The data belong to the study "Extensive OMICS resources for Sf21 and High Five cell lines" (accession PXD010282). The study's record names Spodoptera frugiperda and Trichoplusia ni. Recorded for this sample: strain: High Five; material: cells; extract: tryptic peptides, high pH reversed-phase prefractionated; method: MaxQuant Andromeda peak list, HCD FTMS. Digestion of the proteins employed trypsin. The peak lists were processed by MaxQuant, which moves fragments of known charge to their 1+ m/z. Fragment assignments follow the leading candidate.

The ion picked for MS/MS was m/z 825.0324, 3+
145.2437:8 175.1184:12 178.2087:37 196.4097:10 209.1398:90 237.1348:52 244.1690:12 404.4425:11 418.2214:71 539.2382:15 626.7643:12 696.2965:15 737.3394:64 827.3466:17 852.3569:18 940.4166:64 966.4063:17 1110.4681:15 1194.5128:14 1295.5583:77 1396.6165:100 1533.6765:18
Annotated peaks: 175.1184 (y1), 209.1398 (a2), 237.1348 (b2), 418.2214 (y3), 539.2382 (b9^2), 696.2965 (b6), 737.3394 (y6), 827.3466 (b7), 852.3569 (y7), 940.4166 (b8), 966.4063 (y8), 1110.4681 (y19-NH3^2), 1194.5128 (y10), 1295.5583 (y11), 1396.6165 (y12), 1533.6765 (y13)
Peptide: HVEDNTMLHTTEVNDGFDWGR
Confidence: high, 99%
Other candidates: -
Chemical formula: C105H153N31O37S
Error: -0.4 ppm
Share of listed intensity explained: 88%
From protein: Large subunit GTPase 1 homolog (LOC113497577, A0A7E5VXX6)
Species: Trichoplusia ni
Neutral mass: 2472.075 Da